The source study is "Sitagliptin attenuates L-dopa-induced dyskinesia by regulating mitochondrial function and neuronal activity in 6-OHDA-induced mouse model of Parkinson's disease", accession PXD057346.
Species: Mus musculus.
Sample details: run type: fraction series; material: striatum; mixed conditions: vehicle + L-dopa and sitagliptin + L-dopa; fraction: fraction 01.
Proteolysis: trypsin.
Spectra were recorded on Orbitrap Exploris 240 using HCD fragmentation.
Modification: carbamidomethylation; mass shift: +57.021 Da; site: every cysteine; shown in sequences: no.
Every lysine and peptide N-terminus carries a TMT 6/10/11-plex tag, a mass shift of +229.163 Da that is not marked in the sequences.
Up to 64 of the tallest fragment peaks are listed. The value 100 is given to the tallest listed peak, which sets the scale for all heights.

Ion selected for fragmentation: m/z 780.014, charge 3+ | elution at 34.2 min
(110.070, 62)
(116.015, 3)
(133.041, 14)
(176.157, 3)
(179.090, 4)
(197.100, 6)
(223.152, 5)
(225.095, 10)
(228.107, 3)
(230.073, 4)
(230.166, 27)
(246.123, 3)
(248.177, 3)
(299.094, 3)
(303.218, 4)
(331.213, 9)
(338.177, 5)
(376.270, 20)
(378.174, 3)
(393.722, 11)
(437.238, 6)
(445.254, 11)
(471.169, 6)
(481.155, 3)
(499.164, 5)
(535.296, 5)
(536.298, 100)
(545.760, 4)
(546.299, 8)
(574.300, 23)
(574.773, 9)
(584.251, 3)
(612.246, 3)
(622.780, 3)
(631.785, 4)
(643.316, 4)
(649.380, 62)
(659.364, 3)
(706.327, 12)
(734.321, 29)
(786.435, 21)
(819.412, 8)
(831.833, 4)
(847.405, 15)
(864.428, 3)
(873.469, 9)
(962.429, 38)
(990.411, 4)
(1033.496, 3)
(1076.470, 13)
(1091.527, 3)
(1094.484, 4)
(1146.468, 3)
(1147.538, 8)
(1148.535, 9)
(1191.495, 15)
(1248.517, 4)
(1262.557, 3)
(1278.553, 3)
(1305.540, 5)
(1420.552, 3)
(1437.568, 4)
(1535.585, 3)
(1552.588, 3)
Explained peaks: 536.298 [y2] | 110.070 [imm H] | 649.380 [y3] | 962.429 [b6] | 734.321 [b4] | 230.166 [cleaved tag] | 574.300 [b3] | 786.435 [y4] | 376.270 [y1] | 847.405 [b5] | 1191.495 [b8] | 133.041 [imm C(cam)] | 1076.470 [b7] | 706.327 [a4] | 445.254 [b2] | 393.722 [y4^2] | 225.095 [internal-SH] | 873.469 [y5] | 1148.535 [y8 M+1] | 331.213 [b1] | 819.412 [a5] | 1147.538 [y8] | 546.299 [a3] | 197.100 [internal-SH-28] | 437.238 [y5^2] | 1305.540 [b10] | 338.177 [internal-SHI] | 631.785 [y9^2] | 545.760 [y7^2] | 230.073 [internal-DN] | 1248.517 [b9] | 303.218 [a1] | 622.780 [y9-18^2] | 1033.496 [y6] | 1552.588 [b12] | 1262.557 [y9]
Best candidate: TNECLDNN(deam)GGCSHICK
Certainty: 99%
Modifications: deamidation on N8; Explained intensity: 85%; Backbone bonds with an ion: 15 of 15; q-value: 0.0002; Protein: Low-density lipoprotein receptor (Ldlr, P35951); Position in protein: 316-331; Species: Mus musculus; Order taken from the database: none